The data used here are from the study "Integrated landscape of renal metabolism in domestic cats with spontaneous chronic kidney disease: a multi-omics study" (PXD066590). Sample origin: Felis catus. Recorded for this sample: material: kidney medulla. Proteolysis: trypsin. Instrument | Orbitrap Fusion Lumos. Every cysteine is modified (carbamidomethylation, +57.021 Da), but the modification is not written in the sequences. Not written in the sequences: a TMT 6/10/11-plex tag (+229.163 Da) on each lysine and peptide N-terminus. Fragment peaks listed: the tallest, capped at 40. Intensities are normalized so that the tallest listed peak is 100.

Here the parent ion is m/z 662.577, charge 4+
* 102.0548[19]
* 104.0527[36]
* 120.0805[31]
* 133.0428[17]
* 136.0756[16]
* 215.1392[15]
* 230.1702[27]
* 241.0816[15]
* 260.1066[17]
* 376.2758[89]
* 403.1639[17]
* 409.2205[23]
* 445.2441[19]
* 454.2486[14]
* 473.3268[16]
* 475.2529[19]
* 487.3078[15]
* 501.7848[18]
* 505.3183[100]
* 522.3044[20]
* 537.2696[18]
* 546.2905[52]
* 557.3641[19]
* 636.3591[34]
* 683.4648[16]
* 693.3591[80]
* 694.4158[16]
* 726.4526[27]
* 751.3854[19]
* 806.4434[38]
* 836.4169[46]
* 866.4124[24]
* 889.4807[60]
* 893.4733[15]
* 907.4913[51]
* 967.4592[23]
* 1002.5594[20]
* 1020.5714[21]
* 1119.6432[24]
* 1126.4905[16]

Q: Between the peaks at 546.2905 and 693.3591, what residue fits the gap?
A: The observed gap, 147.0686, agrees with the residue mass of phenylalanine (F), 147.0684.

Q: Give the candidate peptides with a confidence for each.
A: NMAFLTIVCLEEMDDMEK
Assignment confidence: 0.99

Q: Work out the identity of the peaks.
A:
y2: 505.3183
y1: 376.2758
b4: 693.3591
b6-H2O: 889.4807
b3: 546.2905
b6: 907.4913
b5: 806.4434
M immonium: 104.0527
y3: 636.3591
F immonium: 120.0805
intact tag: 230.1702
y5: 866.4124
b8: 1119.6432
b7: 1020.5714
b7-H2O: 1002.5594
b2: 475.2529
y4: 751.3854
E immonium: 102.0548
internal CLE: 403.1639
C(cam) immonium: 133.0428
internal VC: 260.1066
y7: 1126.4905
internal LT: 215.1392
y2-H2O: 487.3078

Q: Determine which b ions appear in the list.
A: b2, b3, b4, b5, b6, b7 and b8.

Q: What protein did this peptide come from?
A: Gamma-interferon-inducible lysosomal thiol reductase (IFI30, A0ABI8AEH2), residues 138 to 155.

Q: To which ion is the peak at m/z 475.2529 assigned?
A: Ion b2 is the peak at m/z 475.2529: the first 2 residues (NM), charge 1+.

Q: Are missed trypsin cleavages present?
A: No missed cleavages.